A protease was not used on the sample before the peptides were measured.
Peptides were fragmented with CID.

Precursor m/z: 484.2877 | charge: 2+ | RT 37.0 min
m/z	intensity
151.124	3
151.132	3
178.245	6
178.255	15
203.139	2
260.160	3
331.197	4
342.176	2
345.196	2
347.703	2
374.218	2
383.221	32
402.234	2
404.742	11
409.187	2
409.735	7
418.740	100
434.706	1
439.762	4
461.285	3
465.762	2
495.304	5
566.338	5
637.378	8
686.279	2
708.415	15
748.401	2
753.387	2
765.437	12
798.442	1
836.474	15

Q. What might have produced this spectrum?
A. (-17.03)-QVKRAAQAL
Match confidence: 99%

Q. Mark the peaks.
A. 203.139 is y2 | 331.197 is y3 | 342.176 is int. AAQA | 374.218 is b7-H2O++ | 383.221 is b7++ | 402.234 is y4 | 409.735 is b8-H2O++ | 418.740 is b8++ | 495.304 is b4 | 566.338 is b5 | 637.378 is b6 | 765.437 is b7 | 836.474 is b8

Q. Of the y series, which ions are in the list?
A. y2, y3 and y4.

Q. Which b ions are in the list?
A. b4, b5, b6, b7 and b8.

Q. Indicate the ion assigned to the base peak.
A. Peak at m/z 418.740, assigned b8++: the first 8 residues (QVKRAAQA), charge 2+.